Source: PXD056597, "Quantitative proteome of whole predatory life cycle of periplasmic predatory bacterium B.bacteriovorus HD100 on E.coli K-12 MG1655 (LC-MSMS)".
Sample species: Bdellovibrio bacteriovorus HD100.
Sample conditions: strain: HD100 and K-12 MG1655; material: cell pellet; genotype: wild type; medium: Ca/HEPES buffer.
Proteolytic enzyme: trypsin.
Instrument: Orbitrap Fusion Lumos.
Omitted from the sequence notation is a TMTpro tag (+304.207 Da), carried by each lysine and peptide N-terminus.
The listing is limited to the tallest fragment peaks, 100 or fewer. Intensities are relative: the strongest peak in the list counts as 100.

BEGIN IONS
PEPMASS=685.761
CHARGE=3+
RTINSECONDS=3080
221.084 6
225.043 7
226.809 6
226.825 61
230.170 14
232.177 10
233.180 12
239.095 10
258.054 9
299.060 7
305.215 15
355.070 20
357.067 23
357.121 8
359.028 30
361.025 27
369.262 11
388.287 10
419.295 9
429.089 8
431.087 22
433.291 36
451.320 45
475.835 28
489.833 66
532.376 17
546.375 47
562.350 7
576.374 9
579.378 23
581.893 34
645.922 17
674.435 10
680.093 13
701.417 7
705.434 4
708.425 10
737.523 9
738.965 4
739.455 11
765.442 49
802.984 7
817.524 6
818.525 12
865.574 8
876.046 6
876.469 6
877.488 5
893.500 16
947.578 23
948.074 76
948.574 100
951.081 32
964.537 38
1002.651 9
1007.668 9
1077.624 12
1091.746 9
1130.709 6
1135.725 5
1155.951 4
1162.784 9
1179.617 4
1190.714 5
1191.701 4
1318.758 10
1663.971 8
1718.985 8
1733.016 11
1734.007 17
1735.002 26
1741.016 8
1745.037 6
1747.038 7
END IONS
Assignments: 451.32 y(1)+ +K, 579.38 y(2)+ +Q, 708.43 y(3)+ +E, 765.44 y(4)+ +G, 893.50 y(5)+ +Q, 964.54 y(6)+ +A, 1077.62 y(7)+ +I, 1190.71 y(8)+ +L, 1318.76 y(9)+ +Q, 737.52 b(1)+ +K, 369.26 b(1)++, 865.57 b(2)+ +Q, 433.29 b(2)++, 489.83 b(3)++ +L, 1091.75 b(4)+ +I, 546.38 b(4)++, 1162.78 b(5)+ +A, 581.89 b(5)++, 645.92 b(6)++ +Q, 674.44 b(7)++ +G, 802.98 b(9)++ +EQ, 562.35 y(2)-NH3+, 876.47 y(5)-NH3+, 680.09 p-NH3+++, 305.22 tag ion
Rank 1: KQLIAQGEQK
Conf.: 99%
Protein: Microtubule binding protein (Bd1167, Q6MNS1)
Residues: 178-187
Taxon: Bdellovibrio bacteriovorus